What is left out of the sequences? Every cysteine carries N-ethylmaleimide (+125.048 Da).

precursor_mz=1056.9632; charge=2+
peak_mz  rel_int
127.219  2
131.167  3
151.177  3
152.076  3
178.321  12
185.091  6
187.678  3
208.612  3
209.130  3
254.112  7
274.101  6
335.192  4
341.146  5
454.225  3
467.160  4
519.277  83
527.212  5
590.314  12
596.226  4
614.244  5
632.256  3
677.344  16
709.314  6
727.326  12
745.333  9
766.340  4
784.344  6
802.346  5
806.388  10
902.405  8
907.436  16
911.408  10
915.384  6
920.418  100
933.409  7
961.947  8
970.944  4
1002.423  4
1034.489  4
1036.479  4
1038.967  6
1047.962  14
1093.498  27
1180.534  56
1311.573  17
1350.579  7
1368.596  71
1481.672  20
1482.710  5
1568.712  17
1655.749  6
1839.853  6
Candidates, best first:
  N(+0.98)GTPSSSLGMSGETESAPSTSK: very strong
Modified residues: deamidation on N1; Molecular formula: C83H137N23O39S; Precursor mass error: -2.2 ppm; Bonds covered: 16 of 21; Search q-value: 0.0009; Organism: Rhodotorula toruloides; Neutral mass: 2111.912 Da; Order not fixed by the main ion series: N1-G2, P4-S5, P18-S19, T20-K22
Ion assignments:
ion	m/z
y3	335.192
y5	519.277
y6	590.314
y7	677.344
y8	806.388
y9	907.436
y10	1036.479
y11	1093.498
y12	1180.534
y13	1311.573
y14	1368.596
y15	1481.672
y16	1568.712
y17	1655.749
y19(2+)	920.418
y20(2+)	970.944
b3	274.101
b7	632.256
b8	745.333
b10	933.409
y14-H2O	1350.579
y19-H2O(2+)	911.408
y20-H2O(2+)	961.947
b6-H2O	527.212
b7-H2O	614.244
b8-H2O	727.326
b9-H2O	784.344
b10-H2O	915.384
b11-H2O	1002.423
p-H2O(2+)	1047.962
internal PS	185.091

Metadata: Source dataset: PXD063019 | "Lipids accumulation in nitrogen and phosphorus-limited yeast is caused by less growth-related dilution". Species in the dataset: Yarrowia lipolytica and Rhodotorula toruloides. Sample details: strain: IFO0880; material: cells; method: label-free data-dependent acquisition, Orbitrap Fusion Lumos. Digest: trypsin. Precursor fragmentation: HCD.